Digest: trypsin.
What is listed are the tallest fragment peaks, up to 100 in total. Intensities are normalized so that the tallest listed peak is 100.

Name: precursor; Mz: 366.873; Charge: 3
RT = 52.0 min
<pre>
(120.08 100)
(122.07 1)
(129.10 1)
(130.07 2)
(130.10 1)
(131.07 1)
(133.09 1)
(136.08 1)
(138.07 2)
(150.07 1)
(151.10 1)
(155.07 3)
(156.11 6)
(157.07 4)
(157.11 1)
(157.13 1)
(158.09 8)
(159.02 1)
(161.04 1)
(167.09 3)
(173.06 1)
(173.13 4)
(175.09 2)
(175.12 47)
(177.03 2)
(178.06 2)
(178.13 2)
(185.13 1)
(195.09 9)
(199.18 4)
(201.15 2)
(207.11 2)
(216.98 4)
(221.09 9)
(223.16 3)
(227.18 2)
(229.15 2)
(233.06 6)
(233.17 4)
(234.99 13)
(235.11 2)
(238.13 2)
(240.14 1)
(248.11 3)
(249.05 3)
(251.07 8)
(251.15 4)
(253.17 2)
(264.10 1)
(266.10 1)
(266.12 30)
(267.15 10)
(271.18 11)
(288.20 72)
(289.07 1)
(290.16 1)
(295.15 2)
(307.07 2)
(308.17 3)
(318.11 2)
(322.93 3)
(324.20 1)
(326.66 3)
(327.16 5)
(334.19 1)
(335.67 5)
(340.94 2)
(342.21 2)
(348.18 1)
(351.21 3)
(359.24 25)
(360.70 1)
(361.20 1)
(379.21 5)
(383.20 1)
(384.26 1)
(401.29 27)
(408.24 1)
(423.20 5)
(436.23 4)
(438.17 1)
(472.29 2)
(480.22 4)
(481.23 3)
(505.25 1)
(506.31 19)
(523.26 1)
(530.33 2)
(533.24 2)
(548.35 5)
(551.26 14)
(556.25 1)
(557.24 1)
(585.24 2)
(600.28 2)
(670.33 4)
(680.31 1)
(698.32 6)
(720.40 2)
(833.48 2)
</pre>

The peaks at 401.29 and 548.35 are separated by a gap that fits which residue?
The residue matching the gap of 147.06 is phenylalanine (F), residue mass 147.07.

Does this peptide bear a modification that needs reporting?
No, nothing to report.

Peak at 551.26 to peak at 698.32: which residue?
The difference is 147.06, which corresponds to phenylalanine (F), residue mass 147.07.

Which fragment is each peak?
175.12 [y1 +R], 288.20 [y2 +I], 401.29 [y3 +I], 201.15 [y3^2], 548.35 [y4 +F], 833.48 [y7 +IGD], 266.12 [b3 +AGH], 379.21 [b4 +I], 436.23 [b5 +G], 551.26 [b6 +D], 698.32 [b7 +F], 157.11 [y1-H2O], 158.09 [y1-NH3], 271.18 [y2-NH3], 384.26 [y3-NH3], 248.11 [b3-H2O], 533.24 [b6-H2O], 680.31 [b7-H2O], 238.13 [a3], 351.21 [a4], 408.24 [a5], 523.26 [a6], 670.33 [a7], 361.20 [prec-NH3^3], 167.09 [int. GH-CO], 173.06 [int. GD], 195.09 [int. GH], 199.18 [int. II-CO], 223.16 [int. HI-CO], 227.18 [int. II], 251.15 [int. HI], 308.17 [int. GHI], 423.20 [int. HIGD], 120.08 [imm F]

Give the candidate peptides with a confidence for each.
{"AGHIGDFIIR": "almost certain"}